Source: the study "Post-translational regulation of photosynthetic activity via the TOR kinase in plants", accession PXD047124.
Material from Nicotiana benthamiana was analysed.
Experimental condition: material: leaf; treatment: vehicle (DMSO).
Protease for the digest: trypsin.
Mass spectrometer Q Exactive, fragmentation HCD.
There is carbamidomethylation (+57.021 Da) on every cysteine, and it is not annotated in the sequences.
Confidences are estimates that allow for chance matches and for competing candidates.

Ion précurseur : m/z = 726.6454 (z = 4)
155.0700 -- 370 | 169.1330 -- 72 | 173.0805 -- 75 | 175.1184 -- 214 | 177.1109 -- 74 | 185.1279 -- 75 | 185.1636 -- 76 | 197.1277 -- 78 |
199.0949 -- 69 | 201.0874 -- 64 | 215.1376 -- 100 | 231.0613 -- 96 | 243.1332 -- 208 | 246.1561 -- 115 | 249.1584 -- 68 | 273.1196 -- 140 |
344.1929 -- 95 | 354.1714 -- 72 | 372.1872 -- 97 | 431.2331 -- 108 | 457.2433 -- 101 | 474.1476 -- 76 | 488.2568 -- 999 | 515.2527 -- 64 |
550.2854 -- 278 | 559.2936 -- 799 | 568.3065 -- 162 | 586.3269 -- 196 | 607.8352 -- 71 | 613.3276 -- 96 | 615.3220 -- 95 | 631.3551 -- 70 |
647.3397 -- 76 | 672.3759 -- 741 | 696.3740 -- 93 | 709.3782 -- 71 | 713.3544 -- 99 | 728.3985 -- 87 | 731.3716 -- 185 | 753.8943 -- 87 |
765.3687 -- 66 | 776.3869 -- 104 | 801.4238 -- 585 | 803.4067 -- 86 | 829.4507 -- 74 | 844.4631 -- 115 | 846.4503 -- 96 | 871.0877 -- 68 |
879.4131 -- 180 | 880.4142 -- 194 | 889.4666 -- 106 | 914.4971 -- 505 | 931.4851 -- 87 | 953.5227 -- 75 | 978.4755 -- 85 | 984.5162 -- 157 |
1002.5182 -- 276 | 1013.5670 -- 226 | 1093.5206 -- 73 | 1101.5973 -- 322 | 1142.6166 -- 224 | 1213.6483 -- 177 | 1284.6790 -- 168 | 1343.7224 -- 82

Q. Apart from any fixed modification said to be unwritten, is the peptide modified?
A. Modifications to report: none.

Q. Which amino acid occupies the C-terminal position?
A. R, that is, arginine.

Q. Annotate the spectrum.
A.
y1	175.1184
y2	246.1561
y4	431.2331
y5	488.2568
y6	559.2936
y7	672.3759
y8	801.4238
y9	914.4971
y10	1013.5670
y11	1142.6166
y12	1213.6483
y13	1284.6790
b5	372.1872
b7	568.3065
b8	731.3716
b9	844.4631
b10	931.4851
b11	1002.5182
b12	1101.5973
b14	1343.7224
b5-H2O	354.1714
b8-H2O	713.3544
b11-H2O	984.5162
a5	344.1929
int PV-CO	169.1330
int LA	185.1279
int PV	197.1277
int AE	201.0874
int LE-CO	215.1376
int LE	243.1332
int GSGA	273.1196

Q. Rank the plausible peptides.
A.
- VGSGAPVYLSAVLEYLAAEVLELAGNAAR, probability 99%

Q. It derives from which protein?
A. Histone H2A (LOC104219969, A0A1U7W339, Nicotiana sylvestris), residues 47 to 75 (other genes whose proteins hold it: 1).

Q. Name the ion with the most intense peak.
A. The m/z 488.2568 peak is y5, meaning the last 5 residues (GNAAR), charge 1+.